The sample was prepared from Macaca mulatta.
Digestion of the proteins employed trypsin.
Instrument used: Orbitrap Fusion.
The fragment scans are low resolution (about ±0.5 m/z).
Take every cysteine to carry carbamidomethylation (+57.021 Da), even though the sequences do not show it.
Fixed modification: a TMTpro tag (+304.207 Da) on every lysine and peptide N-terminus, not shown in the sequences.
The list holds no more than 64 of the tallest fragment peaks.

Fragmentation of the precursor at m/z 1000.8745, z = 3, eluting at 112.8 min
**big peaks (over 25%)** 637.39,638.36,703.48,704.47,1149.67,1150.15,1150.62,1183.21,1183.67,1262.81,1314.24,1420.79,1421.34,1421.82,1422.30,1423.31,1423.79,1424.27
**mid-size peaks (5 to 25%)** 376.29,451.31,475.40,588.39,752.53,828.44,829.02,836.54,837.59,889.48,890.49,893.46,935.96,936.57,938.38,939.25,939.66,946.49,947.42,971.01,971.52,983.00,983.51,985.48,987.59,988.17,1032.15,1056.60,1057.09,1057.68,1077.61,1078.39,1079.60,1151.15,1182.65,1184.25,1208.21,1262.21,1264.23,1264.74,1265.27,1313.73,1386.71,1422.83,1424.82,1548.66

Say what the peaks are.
{"637.39": "y5", "752.53": "y6", "938.38": "y7", "828.44": "y11^2", "893.46": "y12^2", "1056.60": "y15^2", "1149.67": "y16^2", "376.29": "b1", "475.40": "b2", "588.39": "b3", "703.48": "b4", "889.48": "b5", "983.00": "b12^2", "1032.15": "b13^2", "1182.65": "b15^2", "638.36": "y5+i", "704.47": "b4+i", "890.49": "b5+i", "939.25": "y7+i"}

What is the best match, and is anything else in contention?
AVIDWPTEEGKEVWDYVTVR
Reliability: 0.99

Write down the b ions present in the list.
b1, b2, b3, b4, b5, b12, b13 and b15.